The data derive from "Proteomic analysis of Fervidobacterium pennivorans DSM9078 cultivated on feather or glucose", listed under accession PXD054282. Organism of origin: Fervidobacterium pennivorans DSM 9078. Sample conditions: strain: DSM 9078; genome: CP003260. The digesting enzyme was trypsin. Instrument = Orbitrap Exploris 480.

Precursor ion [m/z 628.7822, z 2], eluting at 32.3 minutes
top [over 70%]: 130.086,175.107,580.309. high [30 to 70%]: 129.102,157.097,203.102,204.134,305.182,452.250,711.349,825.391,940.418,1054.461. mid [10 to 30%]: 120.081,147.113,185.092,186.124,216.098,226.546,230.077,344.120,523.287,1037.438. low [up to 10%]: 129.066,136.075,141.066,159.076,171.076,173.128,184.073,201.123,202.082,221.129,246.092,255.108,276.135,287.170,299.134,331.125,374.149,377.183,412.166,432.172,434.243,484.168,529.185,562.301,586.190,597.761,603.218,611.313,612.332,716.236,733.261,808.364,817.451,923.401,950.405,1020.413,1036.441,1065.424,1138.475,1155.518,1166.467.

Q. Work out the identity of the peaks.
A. 120.081 immonium F | 129.066 int. GA | 129.102 y1-H2O | 130.086 y1-NH3 | 141.066 int. TG-H2O | 147.113 y1 | 159.076 int. TG | 175.107 a2 | 185.092 b2-H2O | 186.124 y2-H2O | 202.082 int. ND-CO | 203.102 b2 | 204.134 y2 | 216.098 int. TN | 230.077 int. ND | 246.092 int. NM | 276.135 int. GAF | 287.170 y3-H2O | 299.134 b3-H2O | 305.182 y3 | 331.125 int. TND | 344.120 int. NDN | 374.149 int. NMGA | 377.183 int. GAFT | 432.172 b4 | 434.243 y4-H2O | 452.250 y4 | 523.287 y5 | 529.185 b5-NH3 | 562.301 y6-H2O | 580.309 y6 | 711.349 y7 | 808.364 y8-NH3 | 825.391 y8 | 940.418 y9 | 1037.438 y10-NH3 | 1054.461 y10 | 1138.475 y11-NH3 | 1155.518 y11

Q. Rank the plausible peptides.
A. TTNDNMGAFTGK - 99%

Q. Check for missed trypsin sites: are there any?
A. No missed sites.

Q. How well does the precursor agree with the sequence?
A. Compared with the calculated m/z (628.7824), the error amounts to -0.4 ppm.

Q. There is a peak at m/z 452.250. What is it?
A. The m/z 452.250 peak is y4, meaning the last 4 residues (FTGK), charge 1+.